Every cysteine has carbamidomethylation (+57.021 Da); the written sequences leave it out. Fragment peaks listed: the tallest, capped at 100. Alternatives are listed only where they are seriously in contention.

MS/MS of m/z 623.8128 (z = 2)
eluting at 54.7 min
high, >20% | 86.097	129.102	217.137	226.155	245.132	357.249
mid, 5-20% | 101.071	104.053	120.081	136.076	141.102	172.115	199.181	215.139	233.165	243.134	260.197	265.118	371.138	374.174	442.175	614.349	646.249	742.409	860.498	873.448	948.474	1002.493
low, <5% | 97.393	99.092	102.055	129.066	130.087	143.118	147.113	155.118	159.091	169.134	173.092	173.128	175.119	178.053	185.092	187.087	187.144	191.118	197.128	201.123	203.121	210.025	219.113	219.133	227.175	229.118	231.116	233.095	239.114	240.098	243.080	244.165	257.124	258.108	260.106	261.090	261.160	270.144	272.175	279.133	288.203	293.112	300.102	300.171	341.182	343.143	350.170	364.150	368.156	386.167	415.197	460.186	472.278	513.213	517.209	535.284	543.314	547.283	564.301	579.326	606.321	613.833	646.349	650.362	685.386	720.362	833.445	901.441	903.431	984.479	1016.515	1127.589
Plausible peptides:
1) MIEMGAAADPKL	99%
Modifications: none
Elemental formula: C53H91N13O17S2
Error: +1.1 ppm
Matched intensity: 58%
Precursor neutral mass: 1245.611 Da
Cleavage: one end was not made by the enzyme
Order not fixed by the main ion series: M1-I2, K11-L12
Annotation:
86.097 imm. L/I
101.071 internal GA-CO
102.055 imm. E
104.053 imm. M
129.066 internal GA
215.139 internal IE-CO
217.137 a2
226.155 internal PK
233.095 internal EM-CO
243.080 internal EM-H2O
243.134 internal IE
245.132 b2
258.108 internal AAD
260.106 internal MGA
260.197 y2
261.090 internal EM
341.182 internal DPK
357.249 y3
374.174 b3
472.278 y4
543.314 y5
614.349 y6
685.386 y7
742.409 y8
873.448 y9
984.479 y10-H2O
1002.493 y10

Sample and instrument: The sample was digested using trypsin. Instrument and fragmentation method: Q Exactive, HCD.